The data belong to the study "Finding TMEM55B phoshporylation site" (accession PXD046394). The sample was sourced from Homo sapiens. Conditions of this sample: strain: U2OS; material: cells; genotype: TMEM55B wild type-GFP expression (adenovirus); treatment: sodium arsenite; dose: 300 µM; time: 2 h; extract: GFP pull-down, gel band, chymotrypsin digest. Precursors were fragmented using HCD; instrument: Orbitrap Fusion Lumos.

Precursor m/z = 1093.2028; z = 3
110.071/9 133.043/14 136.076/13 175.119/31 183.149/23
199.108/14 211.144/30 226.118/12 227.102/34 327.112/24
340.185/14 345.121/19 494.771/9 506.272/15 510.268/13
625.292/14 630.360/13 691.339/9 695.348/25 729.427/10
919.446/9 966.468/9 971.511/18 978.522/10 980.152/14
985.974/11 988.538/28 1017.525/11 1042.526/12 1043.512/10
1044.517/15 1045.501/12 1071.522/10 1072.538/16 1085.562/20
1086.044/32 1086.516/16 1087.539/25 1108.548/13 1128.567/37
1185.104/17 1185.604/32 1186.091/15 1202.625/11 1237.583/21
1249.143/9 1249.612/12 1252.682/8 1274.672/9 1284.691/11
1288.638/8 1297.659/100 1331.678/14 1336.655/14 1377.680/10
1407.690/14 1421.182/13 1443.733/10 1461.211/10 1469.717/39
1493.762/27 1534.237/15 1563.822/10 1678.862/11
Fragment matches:
m/z 175.119: y_1
m/z 506.272: y_4
m/z 988.538: y_8
m/z 494.771: y_8 2+
m/z 691.339: y_11 2+
m/z 985.974: y_16 2+
m/z 1042.526: y_17 2+
m/z 1128.567: y_19 2+
m/z 1185.104: y_20 2+
m/z 1249.143: y_21 2+
m/z 1297.659: y_22 2+
m/z 1377.680: y_23 2+
m/z 1421.182: y_24 2+
m/z 1469.717: y_25 2+
m/z 980.152: y_25 3+
m/z 1534.237: y_26 2+
m/z 211.144: b_2
m/z 340.185: b_3
m/z 971.511: y_8-NH3
m/z 1288.638: y_22-H2O 2+
m/z 1461.211: y_25-NH3 2+
m/z 183.149: a_2
m/z 1087.539: p-NH3 3+
m/z 199.108: internal PT
m/z 226.118: internal PQ
m/z 227.102: internal PE
m/z 327.112: internal PSC[Carbamidomethyl]-H2O
m/z 345.121: internal PSC[Carbamidomethyl]
m/z 133.043: imm C(cam)
m/z 136.076: imm Y
m/z 1185.604: y_20 2+ isotope
Match: LPEPSC[Carbamidomethyl]PQLATLTSQC[Carbamidomethyl]LTYEPTQRPSFR
Confidence: 99%
Close rivals: none
Modifications: carbamidomethylation on C6 and carbamidomethylation on C16
Calculated monoisotopic mass: 3276.5907 Da
Precursor mass error: -1.3 ppm
Bond coverage: 14 of 27
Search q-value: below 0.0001
Protein: Non-receptor tyrosine-protein kinase TYK2 (TYK2, P29597)
Protein's organism: Homo sapiens
Neutral mass: 3276.587 Da